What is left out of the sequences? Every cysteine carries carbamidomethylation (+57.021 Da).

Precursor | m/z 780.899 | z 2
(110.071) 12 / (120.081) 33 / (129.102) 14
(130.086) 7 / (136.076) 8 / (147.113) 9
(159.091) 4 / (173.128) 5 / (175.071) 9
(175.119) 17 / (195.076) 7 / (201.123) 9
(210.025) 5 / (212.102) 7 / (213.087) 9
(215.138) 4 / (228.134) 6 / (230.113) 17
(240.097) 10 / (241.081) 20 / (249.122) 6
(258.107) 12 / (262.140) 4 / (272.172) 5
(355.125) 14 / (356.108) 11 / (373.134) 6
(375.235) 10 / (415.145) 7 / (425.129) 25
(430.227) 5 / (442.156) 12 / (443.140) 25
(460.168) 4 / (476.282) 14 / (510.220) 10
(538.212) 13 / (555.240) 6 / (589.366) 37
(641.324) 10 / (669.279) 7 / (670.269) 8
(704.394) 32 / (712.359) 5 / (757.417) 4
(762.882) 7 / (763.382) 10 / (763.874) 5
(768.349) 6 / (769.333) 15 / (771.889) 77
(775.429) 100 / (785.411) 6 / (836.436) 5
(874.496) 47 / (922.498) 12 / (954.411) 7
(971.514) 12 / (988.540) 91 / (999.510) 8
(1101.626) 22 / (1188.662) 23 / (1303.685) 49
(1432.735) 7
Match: QEDSLNVADLTSLR
ID confidence: 99%
Modifications: none | Chemical formula: C64H109N19O26 | Calculated monoisotopic mass: 1559.7791 Da | Protein match: Proteasome activator complex subunit 2 (PSME2, Q9UL46) | Position in protein: 48-61 | Taxon: Homo sapiens
Interpreted peaks:
y1	175.12
y3	375.24
y4	476.28
y5	589.37
y6	704.39
y7	775.43
y8	874.50
y9	988.54
y10	1101.63
y11	1188.66
y12	1303.69
y13	1432.74
b2	258.11
b3	373.13
b4	460.17
y7-H2O	757.42
y9-NH3	971.51
b2-H2O	240.10
b2-NH3	241.08
b3-H2O	355.13
b3-NH3	356.11
b4-H2O	442.16
b4-NH3	443.14
b5-H2O	555.24
b6-H2O	669.28
b6-NH3	670.27
b7-H2O	768.35
b7-NH3	769.33
b9-H2O	954.41
a2	230.11
precursor-H2O²⁺	771.89
internal-SL-CO	173.13
internal-SL	201.12
internal-LT	215.14
internal-LN	228.13

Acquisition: Organism of origin: Homo sapiens. Recorded for this sample: material: lung tissue; clinical group: lung adenocarcinoma tumor; method: nanoLC-MS/MS, Q Exactive Plus, data-dependent, label-free. Precursor fragmentation: HCD.